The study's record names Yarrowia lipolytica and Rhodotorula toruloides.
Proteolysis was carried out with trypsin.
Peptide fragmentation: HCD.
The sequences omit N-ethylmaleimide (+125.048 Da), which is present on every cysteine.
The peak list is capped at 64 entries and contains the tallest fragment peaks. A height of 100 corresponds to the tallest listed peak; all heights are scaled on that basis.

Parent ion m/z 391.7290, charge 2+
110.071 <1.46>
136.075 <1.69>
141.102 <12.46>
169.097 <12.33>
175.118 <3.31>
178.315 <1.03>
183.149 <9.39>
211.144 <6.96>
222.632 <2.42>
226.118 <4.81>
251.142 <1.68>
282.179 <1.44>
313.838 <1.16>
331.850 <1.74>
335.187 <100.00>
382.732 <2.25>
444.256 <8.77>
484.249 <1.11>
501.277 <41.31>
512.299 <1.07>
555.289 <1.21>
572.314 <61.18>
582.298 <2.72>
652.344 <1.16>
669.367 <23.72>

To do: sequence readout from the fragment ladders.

For the precursor at m/z 391.7290 in charge state 2+, the neutral mass is 781.443 Da.

y ladder, starting at 19.018 for water plus a proton, read from the C-terminus:
y1 175.118: +156.100 = R
y? 444.256: +269.138 = a stretch of undetermined residues
y? 501.277: +57.021 = G
y? 572.314: +71.037 = A
y? 669.367: +97.053 = P
Mass difference, last y ion to MH+: 113.08 = L/I

From the N-terminus, the b series, with one proton (1.007) as its origin:
b2 211.144: +210.137 = possibly L/I + P (order not shown)
b3 282.179: +71.035 = A

What the steps support is LPAG[gap 269.138]R; they leave the rest open. L stands for leucine or isoleucine, which have the same mass.

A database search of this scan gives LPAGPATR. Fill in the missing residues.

269.138: PAT, 269.138 by calculation
Its calculated mass is 781.445 Da, and the precursor gives 781.443.

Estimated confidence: near certain, 99%
Peak assignments: 175.118 y1; 444.256 y4; 222.632 y4++; 501.277 y5; 251.142 y5++; 572.314 y6; 669.367 y7; 335.187 y7++; 211.144 b2; 282.179 b3; 484.249 y5-NH3; 555.289 y6-NH3; 652.344 y7-NH3; 183.149 a2; 141.102 int(PA-CO); 169.097 int(PA); 226.118 int(PAG)